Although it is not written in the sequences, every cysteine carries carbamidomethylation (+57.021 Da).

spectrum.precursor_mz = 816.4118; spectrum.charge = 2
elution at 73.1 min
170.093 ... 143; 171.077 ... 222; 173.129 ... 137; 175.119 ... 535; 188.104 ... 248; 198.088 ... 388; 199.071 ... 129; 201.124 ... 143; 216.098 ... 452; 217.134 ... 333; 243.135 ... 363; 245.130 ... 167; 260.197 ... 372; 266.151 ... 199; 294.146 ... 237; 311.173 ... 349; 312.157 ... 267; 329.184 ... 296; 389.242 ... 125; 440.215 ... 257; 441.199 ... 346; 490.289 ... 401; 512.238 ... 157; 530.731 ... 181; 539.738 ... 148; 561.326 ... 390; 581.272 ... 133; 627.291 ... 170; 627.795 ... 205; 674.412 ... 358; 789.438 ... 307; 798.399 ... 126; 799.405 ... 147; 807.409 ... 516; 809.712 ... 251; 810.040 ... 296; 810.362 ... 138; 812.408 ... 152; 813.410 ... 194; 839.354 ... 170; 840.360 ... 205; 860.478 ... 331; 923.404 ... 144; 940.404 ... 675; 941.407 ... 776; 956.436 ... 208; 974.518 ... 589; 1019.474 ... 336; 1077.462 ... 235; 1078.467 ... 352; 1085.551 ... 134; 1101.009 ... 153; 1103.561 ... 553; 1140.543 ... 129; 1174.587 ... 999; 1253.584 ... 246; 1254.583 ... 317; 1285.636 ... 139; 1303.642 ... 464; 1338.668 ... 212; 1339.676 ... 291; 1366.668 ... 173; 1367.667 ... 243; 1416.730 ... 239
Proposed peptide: QSLEAENADLATELK (confidence 99%)
Modifications: none | Elemental formula: C68H114N18O28 | Intensity explained: 54% | Cleavages seen: 11 of 14 | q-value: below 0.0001 | Precursor neutral mass: 1630.809 Da | Residues whose order the peaks leave open: Q1-S2, E4-A5, L14-K15
Peak annotations: 173.129 (SL-CO internal), 188.104 (a2), 198.088 (b2-H2O), 199.071 (b2-NH3), 201.124 (SL internal), 216.098 (b2), 243.135 (LE internal), 260.197 (y2), 311.173 (b3-H2O), 312.157 (b3-NH3), 329.184 (b3), 389.242 (y3), 440.215 (b4-H2O), 441.199 (b4-NH3), 490.289 (y4), 512.238 (b5-NH3), 561.326 (y5), 674.412 (y6), 789.438 (y7), 807.409 (precursor-H2O++), 860.478 (y8), 940.404 (b9-H2O), 941.407 (b9-H2O iso1), 974.518 (y9), 1085.551 (y10-H2O), 1103.561 (y10), 1285.636 (y12-H2O), 1303.642 (y12), 1416.730 (y13)

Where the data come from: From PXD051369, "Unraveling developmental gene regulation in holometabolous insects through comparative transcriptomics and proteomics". Taxon: Bombyx mori. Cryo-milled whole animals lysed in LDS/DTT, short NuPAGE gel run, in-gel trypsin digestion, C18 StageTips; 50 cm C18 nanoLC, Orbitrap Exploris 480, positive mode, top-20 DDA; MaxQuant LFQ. Conditions of this sample: material: whole animal; time: pupa, day 3 post-pupation; stage: pupa. Enzyme used for proteolysis: trypsin. Which instrument and fragmentation? Orbitrap Exploris 480 and HCD.